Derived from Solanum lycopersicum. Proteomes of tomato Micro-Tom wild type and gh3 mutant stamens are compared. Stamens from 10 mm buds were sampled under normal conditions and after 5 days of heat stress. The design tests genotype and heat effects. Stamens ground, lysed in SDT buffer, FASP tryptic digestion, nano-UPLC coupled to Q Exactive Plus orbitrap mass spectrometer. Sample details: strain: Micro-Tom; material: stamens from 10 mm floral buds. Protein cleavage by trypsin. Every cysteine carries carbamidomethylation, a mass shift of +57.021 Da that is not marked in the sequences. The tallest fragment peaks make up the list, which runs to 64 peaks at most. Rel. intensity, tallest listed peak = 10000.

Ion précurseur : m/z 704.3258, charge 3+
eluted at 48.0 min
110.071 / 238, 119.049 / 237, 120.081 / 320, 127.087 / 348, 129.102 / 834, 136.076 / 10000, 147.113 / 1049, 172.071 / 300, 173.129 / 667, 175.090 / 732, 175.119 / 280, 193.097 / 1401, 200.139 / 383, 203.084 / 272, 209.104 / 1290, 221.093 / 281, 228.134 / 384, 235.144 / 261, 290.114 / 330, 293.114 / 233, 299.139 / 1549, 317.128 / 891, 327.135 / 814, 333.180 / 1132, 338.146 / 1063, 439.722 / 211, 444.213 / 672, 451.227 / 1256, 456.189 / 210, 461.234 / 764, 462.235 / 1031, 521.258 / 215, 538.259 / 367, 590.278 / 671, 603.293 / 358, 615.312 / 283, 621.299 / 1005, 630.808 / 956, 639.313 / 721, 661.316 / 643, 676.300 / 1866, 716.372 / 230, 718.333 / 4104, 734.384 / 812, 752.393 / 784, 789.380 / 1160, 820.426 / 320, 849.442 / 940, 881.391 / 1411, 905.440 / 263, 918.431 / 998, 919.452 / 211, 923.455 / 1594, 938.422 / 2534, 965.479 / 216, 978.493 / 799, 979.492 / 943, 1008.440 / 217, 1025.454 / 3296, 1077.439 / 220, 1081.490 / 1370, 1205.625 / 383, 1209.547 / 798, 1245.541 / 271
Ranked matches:
1. AHELSTLNGYSGYGAEQGEK	very high
Monoisotopic mass: 2109.9603 Da | Error: -2.3 ppm | Bonds covered: 17 of 19 | From protein: Aminotransferase class I/classII large domain-containing protein (LOC101252192, A0A3Q7HVG8) | Species: Solanum lycopersicum | Observed mass: 2109.956 Da
Peak annotations: 147.113 y1+; 333.180 y3+; 461.234 y4+; 590.278 y5+; 661.316 y6+; 718.333 y7+; 881.391 y8+; 938.422 y9+; 1025.454 y10+; 1245.541 y12+; 209.104 b2+; 338.146 b3+; 451.227 b4+; 538.259 b5+; 639.313 b6+; 752.393 b7+; 923.455 b9+; 462.235 b9++; 129.102 y1-H2O+; 444.213 y4-NH3+; 1008.440 y10-NH3+; 621.299 b6-H2O+; 734.384 b7-H2O+; 905.440 b9-H2O+; 172.071 int(NG); 193.097 int(GY-CO); 200.139 int(LN-CO); 221.093 int(GY); 228.134 int(LN); 110.071 immonium H; 136.076 immonium Y